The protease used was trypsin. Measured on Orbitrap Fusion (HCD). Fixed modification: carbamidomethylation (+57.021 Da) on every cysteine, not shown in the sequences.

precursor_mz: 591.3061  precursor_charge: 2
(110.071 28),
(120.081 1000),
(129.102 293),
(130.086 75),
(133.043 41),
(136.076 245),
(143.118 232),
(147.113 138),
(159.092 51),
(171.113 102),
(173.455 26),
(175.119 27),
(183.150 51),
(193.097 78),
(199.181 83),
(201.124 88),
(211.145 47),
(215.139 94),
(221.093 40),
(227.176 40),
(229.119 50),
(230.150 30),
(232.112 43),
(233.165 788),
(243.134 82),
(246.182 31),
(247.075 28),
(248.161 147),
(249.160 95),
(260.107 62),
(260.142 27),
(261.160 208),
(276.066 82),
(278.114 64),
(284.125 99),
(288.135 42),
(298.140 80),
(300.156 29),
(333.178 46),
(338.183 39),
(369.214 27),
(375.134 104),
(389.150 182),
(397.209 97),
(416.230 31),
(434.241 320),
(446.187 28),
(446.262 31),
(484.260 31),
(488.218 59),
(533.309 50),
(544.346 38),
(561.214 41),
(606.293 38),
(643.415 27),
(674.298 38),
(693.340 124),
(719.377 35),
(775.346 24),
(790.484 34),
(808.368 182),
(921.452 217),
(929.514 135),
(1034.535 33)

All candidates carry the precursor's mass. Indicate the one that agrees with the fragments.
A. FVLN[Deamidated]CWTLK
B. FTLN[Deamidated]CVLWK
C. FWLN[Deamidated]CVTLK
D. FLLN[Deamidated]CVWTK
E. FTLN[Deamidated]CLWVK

D fits best. Matching b and y ions: 2 for A, 2 for B, 2 for C, 9 for D and 3 for E.

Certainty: 99%
Identified fragments: immonium F 120.081, y1-H2O 129.102, y1-NH3 130.086, immonium C(cam) 133.043, y1 147.113, immonium W 159.092, internal LL-CO 199.181, internal LN[Deamidated]-CO 201.124, internal LL 227.176, internal LN[Deamidated] 229.119, y2-H2O 230.150, internal CV-CO 232.112, a2 233.165, y2 248.161, internal CV 260.107, internal WT-CO 260.142, b2 261.160, internal N[Deamidated]C 276.066, internal WT 288.135, internal N[Deamidated]CV 375.134, internal LN[Deamidated]C 389.150, y3-H2O 416.230, y3 434.241, internal CVW 446.187, internal LN[Deamidated]CV 488.218, y4 533.309, internal N[Deamidated]CVW 561.214, y5 693.340, y6 808.368, y7 921.452, y8 1034.535